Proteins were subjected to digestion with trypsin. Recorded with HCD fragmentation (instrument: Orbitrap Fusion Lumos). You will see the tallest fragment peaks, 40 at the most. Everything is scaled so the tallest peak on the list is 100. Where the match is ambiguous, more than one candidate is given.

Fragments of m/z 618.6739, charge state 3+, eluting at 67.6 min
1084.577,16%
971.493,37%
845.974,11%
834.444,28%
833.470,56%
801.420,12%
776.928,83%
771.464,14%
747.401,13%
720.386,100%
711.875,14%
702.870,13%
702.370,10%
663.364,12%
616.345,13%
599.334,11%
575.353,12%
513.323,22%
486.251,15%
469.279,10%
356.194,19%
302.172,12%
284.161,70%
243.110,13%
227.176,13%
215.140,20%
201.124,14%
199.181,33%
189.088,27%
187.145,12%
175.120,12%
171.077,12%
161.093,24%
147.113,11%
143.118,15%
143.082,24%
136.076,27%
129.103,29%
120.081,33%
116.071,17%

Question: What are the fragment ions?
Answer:
175.120: y1 +R
575.353: y5
747.401: y7 +GD
971.493: y9 +HS
486.251: y9++
1084.577: y10 +L
599.334: y11++ +L
663.364: y12++ +Q
720.386: y13++ +N
776.928: y14++ +I
833.470: y15++ +L
189.088: b2 +ST
302.172: b3 +L
711.875: y13-NH3++
171.077: b2-H2O
284.161: b3-H2O
161.093: a2
187.145: internal TL-CO
199.181: internal LI-CO
201.124: internal TV
215.140: internal TL
227.176: internal LI
243.110: internal NQ
356.194: internal INQ
469.279: internal LINQ

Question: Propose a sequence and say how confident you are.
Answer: {"STLINQLLHSGDLTVSR": "99%"}

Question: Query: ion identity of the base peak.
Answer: Peak m/z 720.386 -> y13++: the last 13 residues (NQLLHSGDLTVSR), charge 2+.

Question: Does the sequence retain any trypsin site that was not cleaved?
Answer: Missed cleavages: none.

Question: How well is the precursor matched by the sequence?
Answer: -0.4 ppm, based on a calculated m/z of 618.6742.